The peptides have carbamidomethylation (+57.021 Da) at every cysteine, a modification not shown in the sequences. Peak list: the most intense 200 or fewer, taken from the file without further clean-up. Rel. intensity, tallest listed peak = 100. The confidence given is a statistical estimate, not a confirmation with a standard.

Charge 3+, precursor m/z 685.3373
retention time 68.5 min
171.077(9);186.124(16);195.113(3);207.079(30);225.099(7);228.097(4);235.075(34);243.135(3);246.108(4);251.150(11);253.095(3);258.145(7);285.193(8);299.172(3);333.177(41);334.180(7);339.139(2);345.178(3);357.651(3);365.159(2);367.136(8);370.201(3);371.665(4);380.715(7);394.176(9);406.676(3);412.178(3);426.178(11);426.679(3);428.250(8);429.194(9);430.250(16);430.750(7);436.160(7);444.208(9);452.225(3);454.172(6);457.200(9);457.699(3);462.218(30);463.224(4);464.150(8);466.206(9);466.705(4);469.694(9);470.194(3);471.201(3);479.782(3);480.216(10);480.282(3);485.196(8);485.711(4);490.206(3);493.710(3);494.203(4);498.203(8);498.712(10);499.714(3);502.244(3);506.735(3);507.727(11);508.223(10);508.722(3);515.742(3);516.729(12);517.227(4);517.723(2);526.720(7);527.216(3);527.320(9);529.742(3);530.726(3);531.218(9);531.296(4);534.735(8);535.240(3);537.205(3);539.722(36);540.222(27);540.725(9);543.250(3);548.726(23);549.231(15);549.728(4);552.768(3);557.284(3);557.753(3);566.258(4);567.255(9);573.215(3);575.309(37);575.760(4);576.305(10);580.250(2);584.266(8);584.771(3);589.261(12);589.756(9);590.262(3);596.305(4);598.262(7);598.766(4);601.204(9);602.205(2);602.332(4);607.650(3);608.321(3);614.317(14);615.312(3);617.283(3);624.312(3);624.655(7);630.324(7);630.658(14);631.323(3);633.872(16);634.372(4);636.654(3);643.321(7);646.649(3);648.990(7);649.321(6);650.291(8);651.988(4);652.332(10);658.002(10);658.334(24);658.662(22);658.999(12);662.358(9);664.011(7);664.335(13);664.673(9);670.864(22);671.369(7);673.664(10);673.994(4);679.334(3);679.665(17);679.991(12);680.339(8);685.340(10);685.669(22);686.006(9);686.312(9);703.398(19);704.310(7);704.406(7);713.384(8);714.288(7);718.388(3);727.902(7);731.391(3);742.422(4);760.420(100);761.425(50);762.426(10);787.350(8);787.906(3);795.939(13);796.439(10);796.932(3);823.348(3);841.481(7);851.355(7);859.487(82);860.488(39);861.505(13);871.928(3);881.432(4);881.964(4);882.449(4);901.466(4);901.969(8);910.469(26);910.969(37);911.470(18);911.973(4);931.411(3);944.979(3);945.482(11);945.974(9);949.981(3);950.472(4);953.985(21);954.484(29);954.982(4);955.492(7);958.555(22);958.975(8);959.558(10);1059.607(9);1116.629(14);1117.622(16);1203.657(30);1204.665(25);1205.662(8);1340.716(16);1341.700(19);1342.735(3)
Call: M[Oxidation]SGGDHLHSGTVVGKLEGEK [99%]
Mods: oxidation on M1; Elemental formula: C85H140N26O31S; Matched intensity: 65%; Measured neutral mass: 2052.990 Da; Order not fixed by the main ion series: G4-D5, G18-K20
Peak identities: {"171.077": "b2-64", "186.124": "int. GK", "207.079": "a2", "225.099": "int. HS", "228.097": "b3-64", "235.075": "b2", "243.135": "int. LE", "246.108": "int. SGT", "251.150": "int. HL", "253.095": "int. DH", "258.145": "y2-18", "285.193": "int. VGK", "333.177": "y3", "334.180": "y3 isotope", "345.178": "int. SGTV", "357.651": "b7^2+", "367.136": "int. GGDH", "380.715": "y7^2+", "426.178": "b8^2+", "426.679": "b8^2+ isotope", "428.250": "int. GKLE", "430.250": "y8^2+", "430.750": "y8^2+ isotope", "444.208": "y4-18", "462.218": "y4", "463.224": "y4 isotope", "464.150": "b5", "469.694": "b9^2+", "470.194": "b9^2+ isotope", "479.782": "y9^2+", "480.282": "y9^2+ isotope", "498.203": "b10^2+", "537.205": "b6-64", "539.722": "b11-18^2+", "540.222": "b11-18^2+ isotope", "540.725": "b11-18^2+ 2nd isotope", "548.726": "b11^2+", "549.231": "b11^2+ isotope", "549.728": "b11^2+ 2nd isotope", "575.309": "y5", "589.261": "b12-18^2+", "598.262": "b12^2+", "598.766": "b12^2+ isotope", "601.204": "b6", "602.205": "b6 isotope", "602.332": "y12^2+", "650.291": "b7-64", "662.358": "y13-17^2+", "670.864": "y13^2+", "671.369": "y13^2+ isotope", "679.334": "parent-18^3+", "679.665": "parent-17^3+", "685.340": "parent^3+", "685.669": "parent^3+ isotope", "686.006": "parent^3+ 2nd isotope", "703.398": "y6", "704.406": "y6 isotope", "714.288": "b7", "760.420": "y7", "761.425": "y7 isotope", "762.426": "y7 2nd isotope", "787.350": "b8-64", "795.939": "y15^2+", "796.439": "y15^2+ isotope", "823.348": "a8", "841.481": "y8-18", "851.355": "b8", "859.487": "y8", "860.488": "y8 isotope", "881.964": "y17^2+", "901.466": "y18-18^2+", "901.969": "y18-18^2+ isotope", "910.469": "y18^2+", "910.969": "y18^2+ isotope", "911.470": "y18^2+ 2nd isotope", "911.973": "y18^2+ 3rd isotope", "944.979": "y19-18^2+", "945.482": "y19-17^2+", "953.985": "y19^2+", "954.484": "y19^2+ isotope", "954.982": "y19^2+ 2nd isotope", "955.492": "y19^2+ 3rd isotope", "958.555": "y9", "959.558": "y9 isotope", "1059.607": "y10", "1116.629": "y11", "1203.657": "y12", "1204.665": "y12 isotope", "1205.662": "y12 2nd isotope", "1340.716": "y13"}

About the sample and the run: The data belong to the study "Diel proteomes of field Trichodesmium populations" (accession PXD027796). The sample: organism: Trichodesmium; material: colonies of mixed morphology; setting: open ocean surface, subtropical Atlantic; extract: SDS protein extract, tryptic digest. Protein cleavage by trypsin. Measured on Q Exactive HF.